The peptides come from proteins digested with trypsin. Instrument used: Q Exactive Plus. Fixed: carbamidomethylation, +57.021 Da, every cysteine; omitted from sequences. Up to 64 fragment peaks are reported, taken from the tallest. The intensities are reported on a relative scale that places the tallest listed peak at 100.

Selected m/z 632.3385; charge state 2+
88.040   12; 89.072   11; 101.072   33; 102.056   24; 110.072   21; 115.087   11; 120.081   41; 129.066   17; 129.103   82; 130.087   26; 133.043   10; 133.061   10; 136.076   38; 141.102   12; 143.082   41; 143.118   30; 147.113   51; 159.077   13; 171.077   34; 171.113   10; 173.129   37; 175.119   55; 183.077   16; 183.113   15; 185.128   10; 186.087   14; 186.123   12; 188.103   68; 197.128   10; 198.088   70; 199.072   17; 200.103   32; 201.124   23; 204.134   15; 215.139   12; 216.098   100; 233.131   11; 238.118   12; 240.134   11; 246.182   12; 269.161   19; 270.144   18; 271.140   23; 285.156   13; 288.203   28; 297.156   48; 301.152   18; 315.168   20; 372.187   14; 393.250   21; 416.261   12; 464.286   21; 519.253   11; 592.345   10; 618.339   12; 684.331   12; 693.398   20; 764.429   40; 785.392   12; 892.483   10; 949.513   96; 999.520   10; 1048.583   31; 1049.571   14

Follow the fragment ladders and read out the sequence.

Charge 2+ and m/z 632.3385 put the neutral mass of the precursor at 1262.662 Da.

y ladder as read from the C-terminus, with water plus a proton (19.018) as the base:
y1 147.113: +128.095 = K
y2 246.182: +99.069 = V
y3 393.250: +147.068 = F
y4 464.286: +71.036 = A
y5 592.345: +128.059 = Q
y6 693.398: +101.053 = T
y7 764.429: +71.031 = A
y8 892.483: +128.054 = Q
y9 949.513: +57.030 = G
y10 1048.583: +99.070 = V
From the last y ion to the intact peptide (MH+): 215.09 = a gap that may be N + T, or Q + S (this step gives no order)

Starting from a proton (1.007), the b series reads from the N-terminus:
b2 216.098: +215.091 = a gap that may be N + T, or Q + S (this step gives no order)
b3 315.168: +99.070 = V
b4 372.187: +57.019 = G

These singly charged ions give only part of the sequence: [215.091 Da]VGQATQAFVK.

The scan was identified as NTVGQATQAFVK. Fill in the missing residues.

- NT: calculated 215.091, observed 215.091
Its calculated mass is 1262.662 Da, and the precursor gives 1262.662.

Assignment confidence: confident, 99%
Peak assignments: 101.072: imm Q; 120.081: imm F; 129.103: y1-H2O; 130.087: y1-NH3; 147.113: y1; 173.129: int(TV-CO); 183.113: int(TV-H2O); 186.087: int(GQ); 188.103: a2; 198.088: b2-H2O; 199.072: b2-NH3; 200.103: int(QA); 201.124: int(TV); 216.098: b2; 246.182: y2; 285.156: int(VGQ); 297.156: b3-H2O; 301.152: int(QAT); 315.168: b3; 372.187: b4; 393.250: y3; 464.286: y4; 592.345: y5; 693.398: y6; 764.429: y7; 892.483: y8; 949.513: y9; 1048.583: y10